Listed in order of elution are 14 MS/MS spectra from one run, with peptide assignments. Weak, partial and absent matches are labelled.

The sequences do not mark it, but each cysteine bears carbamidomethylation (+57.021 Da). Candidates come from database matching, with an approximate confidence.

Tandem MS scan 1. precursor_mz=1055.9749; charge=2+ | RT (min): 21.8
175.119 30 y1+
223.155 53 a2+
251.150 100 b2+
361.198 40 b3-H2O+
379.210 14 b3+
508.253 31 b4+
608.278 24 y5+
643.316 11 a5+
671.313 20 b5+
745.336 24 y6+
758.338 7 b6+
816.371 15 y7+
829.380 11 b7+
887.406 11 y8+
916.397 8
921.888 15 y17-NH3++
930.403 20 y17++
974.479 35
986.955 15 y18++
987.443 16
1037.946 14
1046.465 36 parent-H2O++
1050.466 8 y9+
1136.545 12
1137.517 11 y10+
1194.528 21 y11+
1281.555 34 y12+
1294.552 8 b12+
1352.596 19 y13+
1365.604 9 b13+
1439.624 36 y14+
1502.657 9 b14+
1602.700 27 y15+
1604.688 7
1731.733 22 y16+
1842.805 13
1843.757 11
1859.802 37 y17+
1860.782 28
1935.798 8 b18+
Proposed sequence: HLQEYSASGSYAAHGNFDR at M+1
Assignment confidence: very high
Other possibilities: -

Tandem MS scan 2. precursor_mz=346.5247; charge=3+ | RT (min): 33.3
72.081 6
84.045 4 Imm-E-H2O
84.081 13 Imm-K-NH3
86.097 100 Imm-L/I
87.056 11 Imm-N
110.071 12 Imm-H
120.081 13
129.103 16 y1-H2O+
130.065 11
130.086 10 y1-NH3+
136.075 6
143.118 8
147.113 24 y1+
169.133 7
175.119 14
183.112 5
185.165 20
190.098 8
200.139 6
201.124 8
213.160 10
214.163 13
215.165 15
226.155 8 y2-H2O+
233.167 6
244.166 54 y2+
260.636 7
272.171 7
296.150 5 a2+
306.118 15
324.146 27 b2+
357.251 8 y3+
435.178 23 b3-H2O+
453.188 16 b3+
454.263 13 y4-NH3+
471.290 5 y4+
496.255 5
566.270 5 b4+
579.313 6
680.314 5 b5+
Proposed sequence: HWELNLPK at M+1
Assignment confidence: very high
Other possibilities: -

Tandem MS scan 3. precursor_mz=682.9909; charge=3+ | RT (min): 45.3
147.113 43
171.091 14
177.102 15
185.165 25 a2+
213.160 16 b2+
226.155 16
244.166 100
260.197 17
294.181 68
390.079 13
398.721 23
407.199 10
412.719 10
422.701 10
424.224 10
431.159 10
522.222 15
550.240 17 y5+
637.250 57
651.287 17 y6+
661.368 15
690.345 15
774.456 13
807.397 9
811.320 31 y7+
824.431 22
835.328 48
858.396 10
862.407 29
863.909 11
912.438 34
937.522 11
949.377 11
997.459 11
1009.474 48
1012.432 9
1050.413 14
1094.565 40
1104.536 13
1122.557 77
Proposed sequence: IVYVSDEVQSICTGACSR at M+3
Assignment confidence: low
Other possibilities: -

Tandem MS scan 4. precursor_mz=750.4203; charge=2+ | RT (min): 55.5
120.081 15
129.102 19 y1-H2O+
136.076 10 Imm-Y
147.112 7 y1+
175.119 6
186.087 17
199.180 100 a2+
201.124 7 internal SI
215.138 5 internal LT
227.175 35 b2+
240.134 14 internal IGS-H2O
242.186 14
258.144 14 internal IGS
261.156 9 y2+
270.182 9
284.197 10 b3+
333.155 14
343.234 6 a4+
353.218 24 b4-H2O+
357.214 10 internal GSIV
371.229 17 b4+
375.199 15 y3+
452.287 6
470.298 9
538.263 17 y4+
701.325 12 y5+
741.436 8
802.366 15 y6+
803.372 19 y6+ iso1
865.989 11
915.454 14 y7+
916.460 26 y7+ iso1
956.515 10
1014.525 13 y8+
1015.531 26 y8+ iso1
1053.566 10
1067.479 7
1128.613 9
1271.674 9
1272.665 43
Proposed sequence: IIGSIVLTYYNNK at M+2
Assignment confidence: very high
Other possibilities: -

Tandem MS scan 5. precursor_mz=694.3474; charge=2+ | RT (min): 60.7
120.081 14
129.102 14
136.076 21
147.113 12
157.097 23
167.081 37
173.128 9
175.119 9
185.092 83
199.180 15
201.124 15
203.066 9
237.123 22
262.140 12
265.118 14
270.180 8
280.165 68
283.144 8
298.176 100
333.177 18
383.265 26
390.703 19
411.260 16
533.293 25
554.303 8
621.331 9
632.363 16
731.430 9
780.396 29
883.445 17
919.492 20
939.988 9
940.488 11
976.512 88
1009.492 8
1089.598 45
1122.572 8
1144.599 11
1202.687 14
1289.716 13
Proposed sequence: no peptide assigned

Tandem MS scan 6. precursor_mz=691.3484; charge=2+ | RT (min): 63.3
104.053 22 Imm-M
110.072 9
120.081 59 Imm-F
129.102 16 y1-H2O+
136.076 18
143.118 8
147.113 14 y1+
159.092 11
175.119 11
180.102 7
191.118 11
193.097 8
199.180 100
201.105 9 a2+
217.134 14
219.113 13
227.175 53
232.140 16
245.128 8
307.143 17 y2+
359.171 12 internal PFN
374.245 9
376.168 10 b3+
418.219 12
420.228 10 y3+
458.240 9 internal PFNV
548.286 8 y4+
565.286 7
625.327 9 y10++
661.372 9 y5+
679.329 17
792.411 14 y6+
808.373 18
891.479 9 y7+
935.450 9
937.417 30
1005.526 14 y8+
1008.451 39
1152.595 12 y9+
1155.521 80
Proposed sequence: MPFNVMLQLCK at M+1
Assignment confidence: very high
Other possibilities: -

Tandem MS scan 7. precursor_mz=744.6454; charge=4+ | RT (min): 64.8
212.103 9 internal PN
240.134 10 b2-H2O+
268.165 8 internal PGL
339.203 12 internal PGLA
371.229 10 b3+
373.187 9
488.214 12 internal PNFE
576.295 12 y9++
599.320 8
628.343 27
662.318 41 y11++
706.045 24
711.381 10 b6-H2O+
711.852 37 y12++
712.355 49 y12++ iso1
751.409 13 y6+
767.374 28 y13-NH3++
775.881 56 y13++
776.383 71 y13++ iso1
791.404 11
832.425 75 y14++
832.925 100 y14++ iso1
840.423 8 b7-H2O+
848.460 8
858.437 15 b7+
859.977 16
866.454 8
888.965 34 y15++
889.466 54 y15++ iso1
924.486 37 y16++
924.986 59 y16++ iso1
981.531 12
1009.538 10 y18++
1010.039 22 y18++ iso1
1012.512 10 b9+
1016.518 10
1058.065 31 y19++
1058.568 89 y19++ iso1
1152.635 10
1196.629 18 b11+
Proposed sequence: EKLPNFEPGLAILQVGDREDSNVYIR at M+3
Assignment confidence: high
Other possibilities: -

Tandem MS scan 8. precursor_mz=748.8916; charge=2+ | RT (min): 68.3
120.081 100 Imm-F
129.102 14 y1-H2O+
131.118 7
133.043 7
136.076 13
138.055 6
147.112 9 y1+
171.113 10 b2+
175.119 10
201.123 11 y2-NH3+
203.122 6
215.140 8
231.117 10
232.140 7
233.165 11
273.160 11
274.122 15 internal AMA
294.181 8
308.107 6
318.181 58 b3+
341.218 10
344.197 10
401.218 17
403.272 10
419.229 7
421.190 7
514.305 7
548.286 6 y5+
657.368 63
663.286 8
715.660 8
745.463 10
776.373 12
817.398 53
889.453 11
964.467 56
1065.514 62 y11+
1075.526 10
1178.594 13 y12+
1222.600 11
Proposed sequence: IGFIGGGKM(ox)AQAMAK at M+1
Assignment confidence: moderate
Other possibilities: IGFIGGGKMAQAM(ox)AK at M+1, very low

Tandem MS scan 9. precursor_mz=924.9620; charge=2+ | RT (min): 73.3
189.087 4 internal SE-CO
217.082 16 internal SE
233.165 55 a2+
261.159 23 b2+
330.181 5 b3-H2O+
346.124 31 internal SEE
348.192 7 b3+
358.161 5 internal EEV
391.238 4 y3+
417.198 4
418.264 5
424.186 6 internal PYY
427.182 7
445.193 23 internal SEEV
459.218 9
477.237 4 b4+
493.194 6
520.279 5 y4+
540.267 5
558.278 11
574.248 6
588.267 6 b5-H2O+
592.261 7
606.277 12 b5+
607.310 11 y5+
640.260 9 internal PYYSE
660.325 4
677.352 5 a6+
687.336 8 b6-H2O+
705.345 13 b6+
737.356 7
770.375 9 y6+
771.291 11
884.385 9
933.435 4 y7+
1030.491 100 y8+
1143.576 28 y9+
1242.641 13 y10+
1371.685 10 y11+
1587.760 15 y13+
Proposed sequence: FISEEVIPYYSEMLK at M+1
Assignment confidence: very high
Other possibilities: -

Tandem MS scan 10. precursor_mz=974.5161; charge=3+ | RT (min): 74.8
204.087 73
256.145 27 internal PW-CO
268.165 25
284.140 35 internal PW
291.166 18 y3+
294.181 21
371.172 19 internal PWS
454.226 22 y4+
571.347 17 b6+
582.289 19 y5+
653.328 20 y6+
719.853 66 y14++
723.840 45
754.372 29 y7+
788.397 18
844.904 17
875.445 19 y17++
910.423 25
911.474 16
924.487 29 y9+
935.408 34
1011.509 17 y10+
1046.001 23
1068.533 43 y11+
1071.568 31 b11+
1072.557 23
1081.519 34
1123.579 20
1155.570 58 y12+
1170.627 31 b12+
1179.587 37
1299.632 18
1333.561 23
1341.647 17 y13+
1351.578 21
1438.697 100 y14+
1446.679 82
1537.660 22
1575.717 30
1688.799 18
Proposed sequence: IASSLVAQTAEVPTLPWSGSGLTAQYSGK at M+2
Assignment confidence: high
Other possibilities: -

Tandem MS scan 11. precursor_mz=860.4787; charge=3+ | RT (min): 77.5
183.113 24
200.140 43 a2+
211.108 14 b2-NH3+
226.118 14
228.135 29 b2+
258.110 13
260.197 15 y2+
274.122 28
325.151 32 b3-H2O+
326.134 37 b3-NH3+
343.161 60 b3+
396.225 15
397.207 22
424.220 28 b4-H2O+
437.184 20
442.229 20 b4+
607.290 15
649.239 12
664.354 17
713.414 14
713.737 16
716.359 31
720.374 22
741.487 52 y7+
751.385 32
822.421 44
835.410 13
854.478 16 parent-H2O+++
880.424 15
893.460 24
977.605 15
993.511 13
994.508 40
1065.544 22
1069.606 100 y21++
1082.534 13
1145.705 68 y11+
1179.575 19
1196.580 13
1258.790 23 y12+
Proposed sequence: QVDVPSFSGSFGILPAHVPTLAVLK
Assignment confidence: high
Other possibilities: -

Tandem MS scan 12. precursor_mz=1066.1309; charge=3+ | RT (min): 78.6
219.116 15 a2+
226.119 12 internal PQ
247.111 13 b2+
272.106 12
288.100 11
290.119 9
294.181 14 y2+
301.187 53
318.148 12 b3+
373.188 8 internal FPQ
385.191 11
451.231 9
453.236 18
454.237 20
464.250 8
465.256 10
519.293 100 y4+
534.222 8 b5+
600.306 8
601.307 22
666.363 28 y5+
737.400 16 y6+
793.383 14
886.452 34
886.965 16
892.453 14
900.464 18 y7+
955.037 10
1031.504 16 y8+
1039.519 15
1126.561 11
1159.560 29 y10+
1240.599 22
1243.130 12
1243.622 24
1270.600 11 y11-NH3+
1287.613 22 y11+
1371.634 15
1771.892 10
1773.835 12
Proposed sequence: M(ox)VADTFNSMEGFSCNTVQGAMYAFPQFK at M+2
Assignment confidence: high
Other possibilities: -

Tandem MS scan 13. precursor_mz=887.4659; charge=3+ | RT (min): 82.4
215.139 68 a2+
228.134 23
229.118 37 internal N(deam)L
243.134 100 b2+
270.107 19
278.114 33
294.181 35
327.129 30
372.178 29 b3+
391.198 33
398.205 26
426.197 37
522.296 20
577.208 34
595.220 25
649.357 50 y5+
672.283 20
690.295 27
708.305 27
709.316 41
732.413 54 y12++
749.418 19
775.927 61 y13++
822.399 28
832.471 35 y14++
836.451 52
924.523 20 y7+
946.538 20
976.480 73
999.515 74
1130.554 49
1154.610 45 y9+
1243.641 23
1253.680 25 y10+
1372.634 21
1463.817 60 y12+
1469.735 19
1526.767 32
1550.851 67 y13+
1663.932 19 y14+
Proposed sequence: IEESFYN(deam)LISPIVTEFKPIYEK
Assignment confidence: low
Other possibilities: IEESFYNLISPIVTEFKPIYEK at M+1, very low

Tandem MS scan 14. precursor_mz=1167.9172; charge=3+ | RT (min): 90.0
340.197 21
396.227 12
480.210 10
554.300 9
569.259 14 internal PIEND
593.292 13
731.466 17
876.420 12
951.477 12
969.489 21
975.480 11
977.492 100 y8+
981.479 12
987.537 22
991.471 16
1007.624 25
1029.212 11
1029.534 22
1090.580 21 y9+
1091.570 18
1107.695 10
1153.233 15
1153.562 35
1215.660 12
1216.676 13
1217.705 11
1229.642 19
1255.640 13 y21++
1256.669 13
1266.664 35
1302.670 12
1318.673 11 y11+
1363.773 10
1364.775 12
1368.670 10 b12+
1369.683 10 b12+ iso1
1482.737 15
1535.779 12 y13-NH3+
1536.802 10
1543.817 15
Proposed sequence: GFDCVSPLLHELTFQAMAYDLLPIENDVYK at M+3
Assignment confidence: low
Other possibilities: -

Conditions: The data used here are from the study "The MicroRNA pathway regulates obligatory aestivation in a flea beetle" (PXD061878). Source species: Psylliodes chrysocephalus. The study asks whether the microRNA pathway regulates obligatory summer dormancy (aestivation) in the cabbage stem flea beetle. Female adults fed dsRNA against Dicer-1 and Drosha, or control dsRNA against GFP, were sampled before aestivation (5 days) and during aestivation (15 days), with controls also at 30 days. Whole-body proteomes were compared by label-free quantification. Conditions of this sample: material: whole body, adult females (pool of 4). Proteolysis was carried out with trypsin. Data were collected with HCD fragmentation on Q Exactive.